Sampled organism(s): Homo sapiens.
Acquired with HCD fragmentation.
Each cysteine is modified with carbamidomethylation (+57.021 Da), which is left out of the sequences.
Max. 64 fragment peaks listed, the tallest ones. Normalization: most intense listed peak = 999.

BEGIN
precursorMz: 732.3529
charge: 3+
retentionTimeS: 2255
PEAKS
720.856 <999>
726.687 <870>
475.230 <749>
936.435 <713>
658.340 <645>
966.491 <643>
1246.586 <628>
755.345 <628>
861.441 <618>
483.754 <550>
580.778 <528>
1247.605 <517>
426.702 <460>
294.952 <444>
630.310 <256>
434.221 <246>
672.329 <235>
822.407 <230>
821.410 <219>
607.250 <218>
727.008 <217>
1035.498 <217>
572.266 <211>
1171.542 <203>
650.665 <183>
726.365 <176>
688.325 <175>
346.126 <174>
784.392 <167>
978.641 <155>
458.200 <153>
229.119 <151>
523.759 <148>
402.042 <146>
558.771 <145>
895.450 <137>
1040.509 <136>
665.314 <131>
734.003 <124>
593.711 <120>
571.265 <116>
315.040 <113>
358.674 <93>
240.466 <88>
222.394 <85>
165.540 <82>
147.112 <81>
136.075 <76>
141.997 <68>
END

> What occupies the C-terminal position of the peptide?
Lysine [K].

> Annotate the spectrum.
ion	m/z
Y immonium	136.08
y1	147.11
int(LD)	229.12
b8 2+	426.70
b9 2+	475.23
b10 2+	523.76
b5	571.27
b11-NH3 2+	572.27
b11 2+	580.78
b12 2+	630.31
y6	658.34
y12 2+	672.33
y13 2+	720.86
precursor-NH3 3+	726.69
b7	755.35
y7	821.41
y7 isotope	822.41
y8	936.44
y9	1035.50
y11	1246.59

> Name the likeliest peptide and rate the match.
GNNERPSPPPNVDYPLDGEK [99%]

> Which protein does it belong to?
Actin-related protein 10 (ACTR10, Q9NZ32), residues 235 to 254.

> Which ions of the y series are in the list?
y1, y6, y7, y8, y9, y11, y12 and y13.

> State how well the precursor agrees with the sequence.
Theoretical m/z = 732.3503, thus error = +3.5 ppm.

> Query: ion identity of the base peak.
mz=720.856; ion=y13 2+; description=the last 13 residues (PPPNVDYPLDGEK), charge 2+